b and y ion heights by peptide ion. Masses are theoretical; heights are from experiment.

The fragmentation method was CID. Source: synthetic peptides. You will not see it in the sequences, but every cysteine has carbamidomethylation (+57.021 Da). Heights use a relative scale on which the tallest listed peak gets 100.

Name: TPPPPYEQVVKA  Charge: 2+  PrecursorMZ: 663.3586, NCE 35
199.108; 1 [b_2]
218.150; 2 [y_2]
296.160; 2 [b_3]
317.218; 1 [y_3]
393.213; 1 [b_4]
416.287; 1 [y_4]
467.256; 3 [y_8++]
490.266; 1 [b_5]
515.782; 6 [y_9++]
544.345; 1 [y_5]
564.308; 100 [y_10++]
612.835; 13 [y_11++]
618.835; 3 [b_11++]
653.329; 1 [b_6]
673.388; 1 [y_6]
782.372; 1 [b_7]
836.451; 1 [y_7]
910.430; 4 [b_8]
933.504; 3 [y_8]
1009.499; 2 [b_9]
1030.557; 6 [y_9]
1108.567; 4 [b_10]
1127.609; 18 [y_10]
1224.662; 1 [y_11]

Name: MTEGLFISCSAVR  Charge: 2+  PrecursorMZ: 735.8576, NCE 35
233.095; 1 [b_2]
274.187; 5 [y_2]
340.163; 1 [y_6++]
345.224; 4 [y_3]
362.138; 2 [b_3]
396.705; 1 [y_7++]
419.159; 3 [b_4]
432.257; 11 [y_4]
470.239; 1 [y_8++]
526.781; 1 [y_9++]
532.244; 13 [b_5]
555.292; 1 [y_10++]
592.287; 23 [y_5]
619.814; 14 [y_11++]
670.337; 4 [y_12++]
679.312; 100 [b_6]
679.319; 100 [y_6]
792.396; 70 [b_7]
792.403; 70 [y_7]
879.428; 8 [b_8]
939.472; 85 [y_8]
1039.459; 5 [b_9]
1052.556; 7 [y_9]
1109.577; 15 [y_10]
1126.491; 2 [b_10]
1197.528; 4 [b_11]
1238.620; 6 [y_11]
1296.596; 8 [b_12]
1339.667; 1 [y_12]

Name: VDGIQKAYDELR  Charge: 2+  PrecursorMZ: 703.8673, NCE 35
215.103; 1 [b_2]
272.124; 6 [b_3]
288.203; 16 [y_2]
321.184; 1 [b_6++]
385.208; 4 [b_4]
417.246; 20 [y_3]
438.235; 1 [b_8++]
447.738; 1 [y_7++]
511.767; 4 [y_8++]
513.267; 4 [b_5]
532.273; 6 [y_4]
560.269; 1 [b_10++]
568.309; 2 [y_9++]
596.820; 100 [y_10++]
616.812; 1 [b_11++]
641.362; 3 [b_6]
654.333; 11 [y_11++]
695.336; 36 [y_5]
712.399; 3 [b_7]
766.373; 41 [y_6]
875.462; 3 [b_8]
894.468; 24 [y_7]
990.489; 17 [b_9]
1022.527; 19 [y_8]
1119.532; 11 [b_10]
1135.611; 1 [y_9]
1192.632; 1 [y_10]
1232.616; 2 [b_11]
1307.659; 1 [y_11]

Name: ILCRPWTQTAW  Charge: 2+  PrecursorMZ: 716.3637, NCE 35
205.097; 1 [y_1]
276.134; 4 [y_2]
377.182; 3 [y_3]
387.206; 2 [b_3]
464.247; 5 [b_7++]
505.241; 6 [y_4]
523.264; 3 [y_8++]
528.276; 6 [b_8++]
543.307; 16 [b_4]
578.800; 12 [b_9++]
603.280; 11 [y_9++]
606.288; 11 [y_5]
614.319; 100 [b_10++]
640.360; 3 [b_5]
659.822; 10 [y_10++]
792.367; 2 [y_6]
826.439; 11 [b_6]
889.420; 12 [y_7]
927.487; 11 [b_7]
1045.521; 3 [y_8]
1055.546; 12 [b_8]
1156.593; 13 [b_9]
1205.552; 6 [y_9]
1227.630; 14 [b_10]
1318.636; 1 [y_10]

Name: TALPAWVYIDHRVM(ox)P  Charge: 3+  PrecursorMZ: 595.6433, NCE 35
173.092; 2 [b_2]
263.106; 1 [y_2]
286.176; 5 [b_3]
328.171; 1 [y_5++]
362.174; 1 [y_3]
383.229; 1 [b_4]
385.684; 1 [y_6++]
442.226; 1 [y_7++]
454.266; 1 [b_5]
518.276; 1 [y_4]
523.758; 1 [y_8++]
573.292; 1 [y_9++]
634.327; 1 [b_11++]
640.345; 1 [b_6]
655.334; 1 [y_5]
666.332; 1 [y_10++]
701.850; 2 [y_11++]
712.378; 1 [b_12++]
739.414; 1 [b_7]
750.377; 100 [y_12++]
761.912; 1 [b_13++]
770.361; 1 [y_6]
806.919; 48 [y_13++]
835.430; 1 [b_14++]
842.437; 3 [y_14++]
883.445; 1 [y_7]
902.477; 1 [b_8]
1015.561; 1 [b_9]
1046.509; 1 [y_8]
1130.588; 1 [b_10]
1145.577; 1 [y_9]
1267.647; 1 [b_11]
1331.656; 1 [y_10]

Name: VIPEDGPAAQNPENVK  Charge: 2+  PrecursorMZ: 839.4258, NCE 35
246.181; 1 [y_2]
360.224; 1 [y_3]
439.255; 1 [b_4]
450.233; 1 [y_8++]
489.267; 1 [y_4]
534.278; 1 [y_10++]
554.282; 1 [b_5]
562.788; 1 [y_11++]
586.320; 2 [y_5]
611.304; 1 [b_6]
620.302; 1 [y_12++]
684.823; 1 [y_13++]
700.362; 2 [y_6]
708.356; 1 [b_7]
733.350; 100 [y_14++]
779.393; 1 [b_8]
789.892; 1 [y_15++]
828.421; 1 [y_7]
850.430; 1 [b_9]
899.458; 1 [y_8]
970.495; 1 [y_9]
978.489; 1 [b_10]
1067.548; 2 [y_10]
1092.532; 1 [b_11]
1124.569; 5 [y_11]
1189.585; 1 [b_12]
1239.596; 1 [y_12]
1318.627; 1 [b_13]
1368.639; 1 [y_13]
1432.670; 1 [b_14]
1465.692; 2 [y_14]
1531.739; 1 [b_15]
1578.776; 1 [y_15]

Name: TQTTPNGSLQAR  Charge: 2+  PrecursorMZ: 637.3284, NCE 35
230.114; 23 [b_2]
246.156; 4 [y_2]
316.180; 1 [y_6++]
331.161; 5 [b_3]
373.201; 2 [y_7++]
374.215; 4 [y_3]
421.728; 9 [y_8++]
432.209; 15 [b_4]
472.251; 5 [y_9++]
487.299; 6 [y_4]
522.775; 10 [y_10++]
529.262; 22 [b_5]
574.331; 5 [y_5]
586.805; 7 [y_11++]
631.352; 6 [y_6]
700.326; 2 [b_7]
745.395; 2 [y_7]
787.358; 5 [b_8]
842.448; 100 [y_8]
900.442; 3 [b_9]
943.496; 17 [y_9]
1028.501; 5 [b_10]
1044.543; 45 [y_10]
1099.538; 5 [b_11]

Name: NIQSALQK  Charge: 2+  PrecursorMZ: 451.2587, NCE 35
147.113; 2 [y_1]
228.134; 27 [b_2]
230.150; 1 [y_4++]
275.171; 2 [y_2]
337.695; 2 [y_6++]
356.193; 8 [b_3]
388.255; 3 [y_3]
394.237; 9 [y_7++]
443.225; 24 [b_4]
459.293; 3 [y_4]
514.262; 1 [b_5]
546.325; 21 [y_5]
627.346; 2 [b_6]
674.383; 100 [y_6]
755.405; 5 [b_7]
787.467; 1 [y_7]

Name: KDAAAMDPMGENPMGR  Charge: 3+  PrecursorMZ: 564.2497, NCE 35
158.087; 1 [b_3++]
175.119; 22 [y_1]
182.094; 1 [y_3++]
229.124; 4 [b_5++]
230.620; 14 [y_4++]
232.140; 8 [y_2]
244.129; 7 [b_2]
287.642; 8 [y_5++]
315.166; 5 [b_3]
352.158; 5 [b_7++]
352.163; 5 [y_6++]
363.181; 8 [y_3]
380.674; 16 [y_7++]
386.203; 9 [b_4]
400.684; 22 [b_8++]
446.194; 7 [y_8++]
457.241; 26 [b_5]
460.234; 89 [y_4]
466.204; 20 [b_9++]
494.715; 100 [b_10++]
494.721; 100 [y_9++]
552.234; 88 [y_10++]
559.236; 8 [b_11++]
574.277; 42 [y_5]
588.281; 30 [b_6]
616.258; 98 [b_12++]
617.754; 14 [y_11++]
653.273; 15 [y_12++]
664.784; 10 [b_13++]
688.791; 16 [y_13++]
703.308; 85 [b_7]
703.319; 85 [y_6]
724.310; 15 [y_14++]
730.304; 12 [b_14++]
760.341; 92 [y_7]
781.823; 9 [y_15++]
800.361; 18 [b_8]
891.381; 5 [y_8]
931.401; 27 [b_9]
988.423; 9 [b_10]
988.434; 9 [y_9]
1103.461; 2 [y_10]
1117.465; 7 [b_11]
1231.508; 4 [b_12]

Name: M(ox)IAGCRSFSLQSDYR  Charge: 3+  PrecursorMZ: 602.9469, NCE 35
169.595; 1 [y_2++]
175.119; 1 [y_1]
227.108; 1 [y_3++]
261.127; 7 [b_2]
270.624; 1 [y_4++]
332.164; 6 [b_3]
334.654; 2 [y_5++]
338.182; 26 [y_2]
353.162; 1 [b_6++]
389.185; 1 [b_4]
391.196; 2 [y_6++]
396.678; 1 [b_7++]
434.712; 2 [y_7++]
453.209; 2 [y_3]
470.212; 3 [b_8++]
508.246; 1 [y_8++]
513.728; 6 [b_9++]
540.241; 11 [y_4]
549.216; 3 [b_5]
570.270; 7 [b_10++]
629.812; 1 [y_10++]
634.300; 9 [b_11++]
668.300; 14 [y_5]
677.816; 2 [b_12++]
705.317; 1 [b_6]
709.828; 4 [y_11++]
735.329; 24 [b_13++]
738.338; 35 [y_12++]
773.857; 100 [y_13++]
781.384; 3 [y_6]
792.349; 1 [b_7]
816.861; 1 [b_14++]
830.399; 6 [y_14++]
868.416; 5 [y_7]
939.418; 2 [b_8]
1015.484; 1 [y_8]
1026.450; 2 [b_9]
1102.516; 1 [y_9]
1139.534; 2 [b_10]
1267.592; 1 [b_11]

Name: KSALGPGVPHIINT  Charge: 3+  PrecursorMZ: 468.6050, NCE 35
144.089; 1 [b_3++]
216.134; 11 [b_2]
229.142; 1 [b_5++]
234.108; 3 [y_2]
277.668; 1 [b_6++]
287.171; 1 [b_3]
299.171; 1 [y_5++]
306.179; 5 [b_7++]
347.698; 3 [y_6++]
355.713; 23 [b_8++]
397.232; 2 [y_7++]
400.255; 8 [b_4]
404.240; 2 [b_9++]
425.743; 4 [y_8++]
457.277; 100 [b_5]
460.277; 7 [y_4]
472.769; 2 [b_10++]
474.269; 1 [y_9++]
502.780; 1 [y_10++]
529.311; 7 [b_11++]
554.330; 2 [b_6]
559.322; 1 [y_11++]
585.853; 27 [b_12++]
597.336; 2 [y_5]
611.351; 32 [b_7]
638.356; 2 [y_13++]
642.875; 36 [b_13++]
694.388; 7 [y_6]
710.420; 35 [b_8]
793.457; 1 [y_7]
807.472; 1 [b_9]
850.478; 1 [y_8]
944.531; 1 [b_10]
947.531; 1 [y_9]
1057.615; 1 [b_11]